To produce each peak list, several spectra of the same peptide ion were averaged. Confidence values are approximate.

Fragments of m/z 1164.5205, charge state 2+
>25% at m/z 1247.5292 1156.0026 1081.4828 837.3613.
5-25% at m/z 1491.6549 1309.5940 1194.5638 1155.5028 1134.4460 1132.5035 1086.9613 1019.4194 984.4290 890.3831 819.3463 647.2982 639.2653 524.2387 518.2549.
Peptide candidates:
* GVTIM(+15.99)EGDAEDLPFPTDSFDR (near certain)
PTMs: oxidation on M5; Theoretical neutral mass: 2327.0264 Da; Matched intensity: 98%; Backbone bonds with an ion: 11 of 20; Residues the ladder does not order: G1-M5, G7-D8, P15-T16, S18-R21
Ion assignments: 518.25 (b(5)) | 524.24 (y(4)) | 639.27 (y(5)) | 647.30 (b(6)) | 819.35 (b(8)) | 837.36 (y(7)) | 890.38 (b(9)) | 984.43 (y(8)) | 1019.42 (b(10)) | 1081.48 (y(9)) | 1132.50 (p-64(2+)) | 1134.45 (b(11)) | 1155.50 (p-18(2+)) | 1156.00 (p-17(2+)) | 1194.56 (y(10)) | 1247.53 (b(12)) | 1309.59 (y(11)) | 1491.65 (b(14))

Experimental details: Sample: Zea mays. How were the ions fragmented? By CID.